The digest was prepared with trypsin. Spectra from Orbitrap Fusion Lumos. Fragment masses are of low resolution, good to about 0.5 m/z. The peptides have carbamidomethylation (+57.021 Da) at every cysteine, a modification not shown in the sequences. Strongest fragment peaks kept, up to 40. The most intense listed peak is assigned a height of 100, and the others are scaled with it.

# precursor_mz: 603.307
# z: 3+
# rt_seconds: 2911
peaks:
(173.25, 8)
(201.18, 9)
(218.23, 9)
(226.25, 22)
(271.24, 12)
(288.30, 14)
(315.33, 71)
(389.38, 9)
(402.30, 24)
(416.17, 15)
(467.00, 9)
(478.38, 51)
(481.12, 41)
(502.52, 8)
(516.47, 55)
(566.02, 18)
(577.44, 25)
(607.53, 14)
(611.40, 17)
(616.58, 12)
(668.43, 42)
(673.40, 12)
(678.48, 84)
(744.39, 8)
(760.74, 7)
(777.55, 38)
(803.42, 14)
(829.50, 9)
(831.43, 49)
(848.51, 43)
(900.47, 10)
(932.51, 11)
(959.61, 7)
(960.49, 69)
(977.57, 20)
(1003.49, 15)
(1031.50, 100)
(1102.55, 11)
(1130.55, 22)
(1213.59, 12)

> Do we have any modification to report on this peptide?
The answer is no.

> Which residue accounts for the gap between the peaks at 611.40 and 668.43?
It works out to 57.03, which fits glycine (G) (residue mass 57.02).

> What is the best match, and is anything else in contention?
MRPPEGYEAVTVYPKA, very strong, 99%

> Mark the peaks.
201.18,y2-NH3
218.23,y2
271.24,b2-NH3
288.30,b2
315.33,y3
389.38,y7^2
478.38,y4
481.12,b8^2
516.47,b9^2
566.02,b10^2
577.44,y5
607.53,b11-H2O^2
611.40,b5
616.58,b11^2
668.43,b6
678.48,y6
760.74,y14^2
777.55,y7
831.43,b7
848.51,y8
959.61,y9-H2O
960.49,b8
977.57,y9
1031.50,b9
1130.55,b10
1213.59,b11-H2O